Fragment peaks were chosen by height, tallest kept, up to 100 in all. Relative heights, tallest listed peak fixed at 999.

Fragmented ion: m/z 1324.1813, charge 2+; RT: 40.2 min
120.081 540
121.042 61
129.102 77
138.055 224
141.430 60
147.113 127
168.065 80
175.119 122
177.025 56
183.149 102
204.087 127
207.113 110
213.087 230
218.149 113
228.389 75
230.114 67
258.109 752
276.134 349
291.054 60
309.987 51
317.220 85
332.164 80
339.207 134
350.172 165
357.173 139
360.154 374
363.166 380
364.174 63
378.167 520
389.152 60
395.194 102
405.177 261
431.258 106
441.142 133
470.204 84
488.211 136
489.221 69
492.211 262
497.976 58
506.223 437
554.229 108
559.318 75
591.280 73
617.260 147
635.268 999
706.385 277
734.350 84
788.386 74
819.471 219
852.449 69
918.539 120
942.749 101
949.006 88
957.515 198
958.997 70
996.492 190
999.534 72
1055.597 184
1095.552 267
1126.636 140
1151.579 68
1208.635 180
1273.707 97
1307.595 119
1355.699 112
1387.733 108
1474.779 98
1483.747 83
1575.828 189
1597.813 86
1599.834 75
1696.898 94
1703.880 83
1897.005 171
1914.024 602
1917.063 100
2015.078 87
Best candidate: [Acetyl]-TSFQEVPLQTSNFAHVIFQNVAK, probability 0.99
Mods: acetylation on the N-terminus
Chemical formula: C121H183N31O36
Explained intensity: 68%
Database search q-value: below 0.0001
Source protein: Tax1-binding protein 1 (TAX1BP1, Q86VP1)
Position in protein: 2-24
Residues the ladder does not order: T1-F3, P7-L8
Peak assignments:
  147.113 y1
  218.149 y2
  317.220 y3
  431.258 y4
  559.318 y5
  706.385 y6
  819.471 y7
  918.539 y8
  1055.597 y9
  1126.636 y10
  1273.707 y11
  1387.733 y12
  1474.779 y13
  1575.828 y14
  1703.880 y15
  852.449 y15^2
  1914.024 y17
  957.515 y17^2
  378.167 b3
  506.223 b4
  635.268 b5
  129.102 y1-18
  1897.005 y17-17
  949.006 y17-17^2
  213.087 b2-18
  360.154 b3-18
  488.211 b4-18
  617.260 b5-18
  350.172 a3
  230.114 QT internal
  258.109 QE internal
  276.134 FQ internal
  363.166 SFQ internal
  405.177 FQE internal
  492.211 SFQE internal
  120.081 F immonium

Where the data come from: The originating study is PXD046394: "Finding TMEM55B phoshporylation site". Sampled organism(s): Homo sapiens. Experimental condition: strain: U2OS; material: cells; genotype: TMEM55B wild type-GFP expression (adenovirus); treatment: sodium arsenite; dose: 300 µM; time: 2 h; extract: GFP pull-down, gel band, chymotrypsin digest. Spectra were recorded on Orbitrap Fusion Lumos using HCD fragmentation.